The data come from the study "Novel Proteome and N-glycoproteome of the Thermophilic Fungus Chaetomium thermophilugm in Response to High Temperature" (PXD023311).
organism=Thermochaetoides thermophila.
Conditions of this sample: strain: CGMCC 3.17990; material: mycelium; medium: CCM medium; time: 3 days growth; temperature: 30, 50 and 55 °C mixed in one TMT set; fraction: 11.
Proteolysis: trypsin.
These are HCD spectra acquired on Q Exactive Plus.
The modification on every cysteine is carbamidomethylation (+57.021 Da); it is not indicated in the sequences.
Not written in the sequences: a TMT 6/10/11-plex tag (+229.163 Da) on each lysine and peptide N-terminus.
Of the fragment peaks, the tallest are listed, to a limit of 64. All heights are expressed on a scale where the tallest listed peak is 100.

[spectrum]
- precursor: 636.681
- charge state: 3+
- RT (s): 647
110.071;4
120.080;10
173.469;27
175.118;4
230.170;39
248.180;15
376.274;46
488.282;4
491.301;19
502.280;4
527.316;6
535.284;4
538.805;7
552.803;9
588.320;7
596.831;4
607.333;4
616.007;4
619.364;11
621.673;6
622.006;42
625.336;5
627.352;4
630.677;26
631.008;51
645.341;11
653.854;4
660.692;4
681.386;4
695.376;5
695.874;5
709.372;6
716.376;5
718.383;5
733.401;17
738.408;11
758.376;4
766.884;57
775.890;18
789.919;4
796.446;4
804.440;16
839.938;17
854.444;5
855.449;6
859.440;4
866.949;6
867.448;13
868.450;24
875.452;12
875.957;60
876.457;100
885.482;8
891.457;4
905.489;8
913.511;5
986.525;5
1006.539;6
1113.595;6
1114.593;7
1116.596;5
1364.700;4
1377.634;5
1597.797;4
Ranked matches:
#1 TGRPGGFTTANQDK: 99%
Backbone bonds with an ion: 8 of 13; Residues the ladder does not order: T1-R3, P4-F7
Peak assignments: 120.080 F immonium; 230.170 whole tag; 376.274 y1; 491.301 y2; 502.280 b8²⁺; 527.316 b3-NH3; 552.803 b9²⁺; 588.320 b10²⁺; 619.364 y3; 630.677 prec-H2O³⁺; 631.008 prec-NH3³⁺; 645.341 b11²⁺; 681.386 b5-NH3; 709.372 b12²⁺; 716.376 y4-NH3; 733.401 y4; 738.408 b6-NH3; 758.376 b13-NH3²⁺; 766.884 b13²⁺; 804.440 y5; 885.482 b7-NH3; 905.489 y6; 986.525 b8-NH3; 1006.539 y7; 1364.700 y11